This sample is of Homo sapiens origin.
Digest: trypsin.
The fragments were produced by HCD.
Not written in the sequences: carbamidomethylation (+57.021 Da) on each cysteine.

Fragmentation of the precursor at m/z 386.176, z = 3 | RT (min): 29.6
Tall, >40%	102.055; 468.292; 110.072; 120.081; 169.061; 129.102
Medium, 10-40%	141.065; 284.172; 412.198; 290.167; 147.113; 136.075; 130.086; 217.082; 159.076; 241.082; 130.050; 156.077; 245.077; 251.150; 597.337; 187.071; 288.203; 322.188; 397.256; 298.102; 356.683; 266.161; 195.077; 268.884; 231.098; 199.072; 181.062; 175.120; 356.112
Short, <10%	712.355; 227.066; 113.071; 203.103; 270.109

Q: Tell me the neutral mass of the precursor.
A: That works out to 1155.506 Da: (m/z − 1.00728) × 3.

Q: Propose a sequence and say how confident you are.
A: EGEEN(deam)EALHK (prob. 99%)

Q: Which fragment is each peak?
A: a1 (102.055); imm. H (110.072); y1-H2O (129.102); y1-NH3 (130.086); y1 (147.113); a2 (159.076); b2-H2O (169.061); b2 (187.071); internal-EN(deam)-CO (217.082); internal-EN(deam)-H2O (227.066); internal-EN(deam) (245.077); internal-LH (251.150); y2-H2O (266.161); y2 (284.172); y5-H2O++ (290.167); b3-H2O (298.102); internal-ALH (322.188); y6++ (356.683); y3 (397.256); y7-H2O++ (412.198); y4 (468.292); y5 (597.337); y6 (712.355)

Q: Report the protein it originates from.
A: Ubiquitin carboxyl-terminal hydrolase 48 (USP48, Q86UV5), residues 701 to 710.

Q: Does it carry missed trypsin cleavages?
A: No missed sites.